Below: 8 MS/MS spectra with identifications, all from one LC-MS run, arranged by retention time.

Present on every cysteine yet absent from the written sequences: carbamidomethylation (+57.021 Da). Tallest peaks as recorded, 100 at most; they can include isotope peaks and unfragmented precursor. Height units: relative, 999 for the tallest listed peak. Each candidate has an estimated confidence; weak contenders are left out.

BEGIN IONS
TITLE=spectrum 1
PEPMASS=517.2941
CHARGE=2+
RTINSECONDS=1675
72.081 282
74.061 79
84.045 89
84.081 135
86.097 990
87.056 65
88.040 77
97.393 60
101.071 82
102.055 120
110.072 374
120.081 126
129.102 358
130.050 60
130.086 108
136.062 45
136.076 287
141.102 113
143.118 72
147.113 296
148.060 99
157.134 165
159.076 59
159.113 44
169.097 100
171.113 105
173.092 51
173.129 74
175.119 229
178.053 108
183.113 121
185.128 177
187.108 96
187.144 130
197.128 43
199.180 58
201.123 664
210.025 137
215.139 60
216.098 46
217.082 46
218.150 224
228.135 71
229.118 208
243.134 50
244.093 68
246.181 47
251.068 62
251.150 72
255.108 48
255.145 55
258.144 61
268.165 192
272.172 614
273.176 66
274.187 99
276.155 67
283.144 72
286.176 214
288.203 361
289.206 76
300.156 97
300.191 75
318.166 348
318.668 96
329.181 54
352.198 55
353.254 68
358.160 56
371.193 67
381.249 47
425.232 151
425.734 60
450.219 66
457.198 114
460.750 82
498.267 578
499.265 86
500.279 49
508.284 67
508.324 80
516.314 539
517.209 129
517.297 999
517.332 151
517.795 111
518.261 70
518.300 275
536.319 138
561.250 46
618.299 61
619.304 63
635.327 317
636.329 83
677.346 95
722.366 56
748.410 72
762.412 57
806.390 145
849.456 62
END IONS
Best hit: LATIHPEPR (almost certain, 99%)
Formula: C46H76N14O13 | Backbone bonds with an ion: 7 of 8
Peak annotations:
mz,ion
175.119,y_1
272.172,y_2
498.267,y_4
635.327,y_5
318.166,y_5²⁺
748.410,y_6
849.456,y_7
425.232,y_7²⁺
460.750,y_8²⁺
185.128,b_2
286.176,b_3
536.319,b_5
762.412,b_7
255.145,y_2-NH3
618.299,y_5-NH3
268.165,b_3-H2O
381.249,b_4-H2O
157.134,a_2
508.324,a_5
508.284,precursor-H2O²⁺
517.297,precursor²⁺
352.198,int TIH
74.061,imm T
84.045,imm E-H2O
86.097,imm L/I
102.055,imm E
110.072,imm H
273.176,y_2 iso1
318.668,y_5²⁺ iso1
425.734,y_7²⁺ iso1
517.795,precursor²⁺ iso1
636.329,y_5 iso1

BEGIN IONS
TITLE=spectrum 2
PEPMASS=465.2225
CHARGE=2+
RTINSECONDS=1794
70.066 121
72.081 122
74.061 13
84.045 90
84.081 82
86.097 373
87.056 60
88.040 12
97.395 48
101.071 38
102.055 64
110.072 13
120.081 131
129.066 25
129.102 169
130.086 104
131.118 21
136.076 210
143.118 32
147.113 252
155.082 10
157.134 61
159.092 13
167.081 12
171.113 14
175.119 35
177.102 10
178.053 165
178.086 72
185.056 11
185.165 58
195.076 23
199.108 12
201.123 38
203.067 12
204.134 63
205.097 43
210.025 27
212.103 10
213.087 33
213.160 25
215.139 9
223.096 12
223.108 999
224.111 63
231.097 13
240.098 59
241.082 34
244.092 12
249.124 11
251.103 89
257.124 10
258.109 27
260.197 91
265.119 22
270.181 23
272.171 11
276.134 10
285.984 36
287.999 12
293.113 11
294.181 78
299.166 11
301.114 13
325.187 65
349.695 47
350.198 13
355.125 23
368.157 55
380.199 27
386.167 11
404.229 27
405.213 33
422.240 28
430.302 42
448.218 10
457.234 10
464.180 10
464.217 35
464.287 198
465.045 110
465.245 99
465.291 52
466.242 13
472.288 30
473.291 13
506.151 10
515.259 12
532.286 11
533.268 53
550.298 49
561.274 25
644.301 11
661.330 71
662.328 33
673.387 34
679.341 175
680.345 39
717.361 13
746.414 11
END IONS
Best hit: SYEQQFK (almost certain, 99%)
Formula: C42H60N10O14 | Backbone bonds with an ion: 5 of 6
Peak annotations:
mz,ion
147.113,y_1
294.181,y_2
422.240,y_3
550.298,y_4
679.341,y_5
251.103,b_2
129.102,y_1-H2O
130.086,y_1-NH3
404.229,y_3-H2O
405.213,y_3-NH3
532.286,y_4-H2O
533.268,y_4-NH3
661.330,y_5-H2O
223.108,a_2
240.098,int EQ-H2O
257.124,int QQ
258.109,int EQ
265.119,int YE-CO
276.134,int QF
293.113,int YE
368.157,int EQQ-H2O
386.167,int EQQ
84.045,imm E-H2O
84.081,imm K-NH3
101.071,imm Q
102.055,imm E
120.081,imm F
136.076,imm Y
224.111,a_2 iso1
662.328,y_5-H2O iso1
680.345,y_5 iso1

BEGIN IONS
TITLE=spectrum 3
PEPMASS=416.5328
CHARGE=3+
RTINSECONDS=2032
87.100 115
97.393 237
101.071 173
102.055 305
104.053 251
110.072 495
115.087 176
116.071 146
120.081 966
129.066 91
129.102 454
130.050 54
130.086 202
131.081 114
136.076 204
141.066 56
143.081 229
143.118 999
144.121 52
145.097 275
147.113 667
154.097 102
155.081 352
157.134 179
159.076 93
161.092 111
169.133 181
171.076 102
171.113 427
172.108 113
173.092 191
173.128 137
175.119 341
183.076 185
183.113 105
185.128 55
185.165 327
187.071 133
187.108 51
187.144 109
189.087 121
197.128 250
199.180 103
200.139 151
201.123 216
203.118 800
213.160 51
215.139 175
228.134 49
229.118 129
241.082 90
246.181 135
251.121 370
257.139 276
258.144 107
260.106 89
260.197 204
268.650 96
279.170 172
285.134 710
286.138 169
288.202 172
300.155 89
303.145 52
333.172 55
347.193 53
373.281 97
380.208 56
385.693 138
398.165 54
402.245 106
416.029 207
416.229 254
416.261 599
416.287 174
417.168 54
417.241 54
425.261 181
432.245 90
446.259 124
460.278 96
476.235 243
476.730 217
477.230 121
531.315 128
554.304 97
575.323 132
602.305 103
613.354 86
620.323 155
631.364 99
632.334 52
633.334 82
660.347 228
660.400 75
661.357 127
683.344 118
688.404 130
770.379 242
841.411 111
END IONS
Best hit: FMQASEEHLR (almost certain, 99%)
Formula: C53H82N16O17S | Backbone bonds with an ion: 7 of 9
Peak annotations:
mz,ion
175.119,y_1
288.202,y_2
425.261,y_3
554.304,y_4
683.344,y_5
770.379,y_6
385.693,y_6²⁺
841.411,y_7
268.650,y_4-H2O²⁺
333.172,y_5-H2O²⁺
476.235,y_8-H2O²⁺
476.730,y_8-NH3²⁺
251.121,a_2
101.071,imm Q
102.055,imm E
104.053,imm M
110.072,imm H
120.081,imm F
477.230,y_8-NH3²⁺ iso1

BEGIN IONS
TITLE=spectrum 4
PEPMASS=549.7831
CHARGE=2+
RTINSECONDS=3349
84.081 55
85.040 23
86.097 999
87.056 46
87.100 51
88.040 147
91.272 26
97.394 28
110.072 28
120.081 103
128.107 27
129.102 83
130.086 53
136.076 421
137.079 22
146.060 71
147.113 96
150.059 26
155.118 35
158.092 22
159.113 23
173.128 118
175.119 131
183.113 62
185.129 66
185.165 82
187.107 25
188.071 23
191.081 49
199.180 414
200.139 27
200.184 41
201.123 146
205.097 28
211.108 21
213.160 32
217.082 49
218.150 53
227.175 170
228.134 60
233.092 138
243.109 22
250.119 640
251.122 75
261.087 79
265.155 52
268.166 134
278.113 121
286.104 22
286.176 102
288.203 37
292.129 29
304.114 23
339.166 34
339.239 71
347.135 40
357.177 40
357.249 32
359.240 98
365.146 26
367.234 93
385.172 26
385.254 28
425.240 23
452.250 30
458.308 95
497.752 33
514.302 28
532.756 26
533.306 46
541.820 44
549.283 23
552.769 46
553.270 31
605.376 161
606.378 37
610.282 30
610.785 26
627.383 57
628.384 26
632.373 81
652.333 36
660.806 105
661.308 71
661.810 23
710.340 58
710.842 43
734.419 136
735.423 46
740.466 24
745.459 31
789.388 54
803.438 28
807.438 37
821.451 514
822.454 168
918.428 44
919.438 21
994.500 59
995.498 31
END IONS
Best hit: NYSEFVALR (almost certain, 99%)
Formula: C50H75N13O15 | Backbone bonds with an ion: 7 of 8
Peak annotations:
mz,ion
175.119,y_1
288.203,y_2
359.240,y_3
458.308,y_4
605.376,y_5
734.419,y_6
821.451,y_7
278.113,b_2
365.146,b_3
158.092,y_1-NH3
803.438,y_7-H2O
261.087,b_2-NH3
347.135,b_3-H2O
87.056,a_1
250.119,a_2
185.129,int AL
217.082,int SE
86.097,imm L/I
120.081,imm F
136.076,imm Y
87.100,imm L/I iso1
137.079,imm Y iso1
251.122,a_2 iso1
606.378,y_5 iso1
735.423,y_6 iso1
822.454,y_7 iso1

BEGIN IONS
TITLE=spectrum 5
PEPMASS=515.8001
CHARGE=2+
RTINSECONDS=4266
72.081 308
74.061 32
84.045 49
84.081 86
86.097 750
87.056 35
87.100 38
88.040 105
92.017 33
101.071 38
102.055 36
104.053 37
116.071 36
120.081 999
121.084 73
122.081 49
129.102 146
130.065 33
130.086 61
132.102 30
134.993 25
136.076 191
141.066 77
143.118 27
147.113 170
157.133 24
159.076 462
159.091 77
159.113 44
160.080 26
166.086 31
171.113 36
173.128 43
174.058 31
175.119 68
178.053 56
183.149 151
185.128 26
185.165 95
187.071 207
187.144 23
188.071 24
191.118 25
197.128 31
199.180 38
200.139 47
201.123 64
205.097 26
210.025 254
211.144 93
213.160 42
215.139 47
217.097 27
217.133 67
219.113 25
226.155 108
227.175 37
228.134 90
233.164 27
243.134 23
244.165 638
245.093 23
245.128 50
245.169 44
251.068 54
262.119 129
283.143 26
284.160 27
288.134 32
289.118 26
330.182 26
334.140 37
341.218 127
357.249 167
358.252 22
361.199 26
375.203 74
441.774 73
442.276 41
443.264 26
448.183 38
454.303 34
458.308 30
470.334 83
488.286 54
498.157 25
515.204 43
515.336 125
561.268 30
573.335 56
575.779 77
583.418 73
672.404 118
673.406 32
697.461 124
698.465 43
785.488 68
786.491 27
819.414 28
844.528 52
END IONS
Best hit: DAFNIILPK (almost certain, 99%)
Formula: C49H79N11O13 | Backbone bonds with an ion: 7 of 8
Peak annotations:
mz,ion
147.113,y_1
244.165,y_2
357.249,y_3
470.334,y_4
583.418,y_5
697.461,y_6
844.528,y_7
187.071,b_2
334.140,b_3
448.183,b_4
561.268,b_5
129.102,y_1-H2O
130.086,y_1-NH3
226.155,y_2-H2O
88.040,a_1
159.076,a_2
183.149,int LP-CO
191.118,int AF-CO
199.180,int II-CO
200.139,int NI-CO
211.144,int LP
219.113,int AF
227.175,int II
228.134,int NI
262.119,int FN
341.218,int NII
375.203,int FNI
454.303,int NIIL
488.286,int FNII
84.081,imm K-NH3
86.097,imm L/I
87.056,imm N
120.081,imm F
87.100,imm L/I iso1
121.084,imm F iso1
160.080,a_2 iso1
245.169,y_2 iso1
358.252,y_3 iso1
698.465,y_6 iso1
Likely co-fragmented peptide: FPIVDALVR, 2+, precursor 515.31. Ions: y_1 175.119, b_2 245.128, y_4 458.308, y_5 573.335, y_6 672.404, y_7 785.488

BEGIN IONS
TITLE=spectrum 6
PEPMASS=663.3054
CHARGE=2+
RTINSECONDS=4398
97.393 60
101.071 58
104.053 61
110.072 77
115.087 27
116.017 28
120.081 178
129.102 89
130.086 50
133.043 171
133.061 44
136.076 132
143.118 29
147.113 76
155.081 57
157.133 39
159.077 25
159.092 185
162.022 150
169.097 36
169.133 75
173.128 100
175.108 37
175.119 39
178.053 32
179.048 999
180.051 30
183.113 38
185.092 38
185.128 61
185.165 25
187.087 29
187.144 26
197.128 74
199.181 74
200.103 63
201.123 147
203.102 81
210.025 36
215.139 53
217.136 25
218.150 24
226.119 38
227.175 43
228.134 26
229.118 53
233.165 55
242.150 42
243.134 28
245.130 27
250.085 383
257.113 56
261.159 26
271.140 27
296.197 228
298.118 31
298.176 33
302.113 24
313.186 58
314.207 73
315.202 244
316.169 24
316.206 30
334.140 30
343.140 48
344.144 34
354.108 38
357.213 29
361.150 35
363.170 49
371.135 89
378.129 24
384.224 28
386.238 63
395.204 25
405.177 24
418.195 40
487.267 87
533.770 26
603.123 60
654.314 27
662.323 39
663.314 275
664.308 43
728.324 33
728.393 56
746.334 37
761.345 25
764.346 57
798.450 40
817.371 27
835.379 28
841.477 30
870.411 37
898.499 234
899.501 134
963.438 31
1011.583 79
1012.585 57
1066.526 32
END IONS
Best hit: TTLDDFAAQLAC (almost certain, 99%)
Formula: C56H88N14O21S | Backbone bonds with an ion: 6 of 11
Peak annotations:
mz,ion
179.048,y_1
250.085,y_2
363.170,y_3
203.102,b_2
764.346,b_7
835.379,b_8
963.438,b_9
185.092,b_2-H2O
298.176,b_3-H2O
746.334,b_7-H2O
817.371,b_8-H2O
175.108,a_2
271.140,int AAQ
313.186,int AQL
334.140,int DFA
344.144,int LDD
378.129,int DDF
384.224,int AAQL
405.177,int DFAA
101.071,imm Q
120.081,imm F
133.043,imm C(cam)
180.051,y_1 iso1

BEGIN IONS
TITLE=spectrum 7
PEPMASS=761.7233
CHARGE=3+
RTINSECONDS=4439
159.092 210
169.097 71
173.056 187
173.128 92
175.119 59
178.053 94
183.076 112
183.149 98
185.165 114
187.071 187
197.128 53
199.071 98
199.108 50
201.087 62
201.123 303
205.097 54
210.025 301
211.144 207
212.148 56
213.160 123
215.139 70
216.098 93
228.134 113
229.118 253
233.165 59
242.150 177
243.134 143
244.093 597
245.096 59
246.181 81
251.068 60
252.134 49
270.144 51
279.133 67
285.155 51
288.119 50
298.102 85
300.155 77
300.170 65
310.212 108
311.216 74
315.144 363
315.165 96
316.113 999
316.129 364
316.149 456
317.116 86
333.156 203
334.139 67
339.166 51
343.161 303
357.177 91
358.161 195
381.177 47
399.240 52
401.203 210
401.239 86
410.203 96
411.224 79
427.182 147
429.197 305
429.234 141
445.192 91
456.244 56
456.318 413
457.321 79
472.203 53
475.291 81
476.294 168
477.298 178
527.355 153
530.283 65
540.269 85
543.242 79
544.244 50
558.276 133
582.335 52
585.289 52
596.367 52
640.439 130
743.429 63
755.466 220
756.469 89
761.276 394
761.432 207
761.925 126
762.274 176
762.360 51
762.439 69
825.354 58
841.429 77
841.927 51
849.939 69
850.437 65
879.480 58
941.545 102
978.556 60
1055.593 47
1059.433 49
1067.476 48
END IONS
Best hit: DGAVIEPATSADTNWDIAPLVK (almost certain, 99%)
Formula: C101H159N25O35 | Backbone bonds with an ion: 12 of 21
Peak annotations:
mz,ion
246.181,y_2
456.318,y_4
527.355,y_5
640.439,y_6
755.466,y_7
941.545,y_8
1055.593,y_9
849.939,y_16²⁺
173.056,b_2
244.093,b_3
343.161,b_4
456.244,b_5
585.289,b_6
841.429,y_16-NH3²⁺
216.098,a_3
315.165,a_4
228.134,int GAV
252.134,int PAT-H2O
270.144,int PAT
288.119,int ADT
300.155,int DIA
310.212,int PLV
357.177,int PATS
411.224,int IEPA
543.242,int PATSAD
159.092,imm W
245.096,b_3 iso1
457.321,y_4 iso1
544.244,int PATSAD iso1
756.469,y_7 iso1
841.927,y_16-NH3²⁺ iso1
850.437,y_16²⁺ iso1

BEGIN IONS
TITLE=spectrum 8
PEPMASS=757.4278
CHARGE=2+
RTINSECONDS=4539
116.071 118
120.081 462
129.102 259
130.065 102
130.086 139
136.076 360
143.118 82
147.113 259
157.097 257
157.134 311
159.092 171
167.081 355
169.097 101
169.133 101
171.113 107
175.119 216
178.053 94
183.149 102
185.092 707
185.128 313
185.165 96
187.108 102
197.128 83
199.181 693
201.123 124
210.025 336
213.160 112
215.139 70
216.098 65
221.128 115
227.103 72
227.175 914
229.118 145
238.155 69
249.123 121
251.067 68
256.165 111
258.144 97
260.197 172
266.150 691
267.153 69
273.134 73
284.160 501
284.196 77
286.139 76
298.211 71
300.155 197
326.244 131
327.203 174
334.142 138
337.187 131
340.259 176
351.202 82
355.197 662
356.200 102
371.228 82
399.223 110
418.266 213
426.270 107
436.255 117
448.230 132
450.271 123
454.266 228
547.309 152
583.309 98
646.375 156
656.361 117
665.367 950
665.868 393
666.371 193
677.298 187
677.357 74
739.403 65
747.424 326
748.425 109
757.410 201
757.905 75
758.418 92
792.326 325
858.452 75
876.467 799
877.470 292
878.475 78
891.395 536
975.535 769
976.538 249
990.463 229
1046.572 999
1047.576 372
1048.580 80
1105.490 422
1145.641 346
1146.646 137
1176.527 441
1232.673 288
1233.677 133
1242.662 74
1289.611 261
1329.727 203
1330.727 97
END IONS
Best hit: IAPSVAVETVESALK (almost certain, 99%)
Formula: C67H116N16O23 | Backbone bonds with an ion: 12 of 14
Peak annotations:
mz,ion
147.113,y_1
260.197,y_2
418.266,y_4
547.309,y_5
646.375,y_6
747.424,y_7
876.467,y_8
975.535,y_9
1046.572,y_10
1145.641,y_11
1232.673,y_12
1329.727,y_13
665.367,y_13²⁺
185.128,b_2
129.102,y_1-H2O
130.086,y_1-NH3
858.452,y_8-H2O
656.361,y_13-H2O²⁺
351.202,b_4-H2O
450.271,b_5-H2O
157.134,a_2
258.144,int SVA
266.150,int PSV-H2O
284.160,int PSV
300.155,int AVE
355.197,int APSV
399.223,int VAVE
454.266,int PSVAV
583.309,int PSVAVE
267.153,int PSV-H2O iso1
356.200,int APSV iso1
665.868,y_13²⁺ iso1
666.371,y_13²⁺ iso2
748.425,y_7 iso1
877.470,y_8 iso1
878.475,y_8 iso2
976.538,y_9 iso1
1047.576,y_10 iso1
1048.580,y_10 iso2
1146.646,y_11 iso1
1233.677,y_12 iso1
1330.727,y_13 iso1

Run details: The origin of the sample is Porites lobata. Sample conditions: material: coral fragment; extract: host S9 post-mitochondrial protein fraction, tryptic digest. Enzyme: trypsin. Tandem mass spectra were obtained on Q Exactive by means of HCD fragmentation.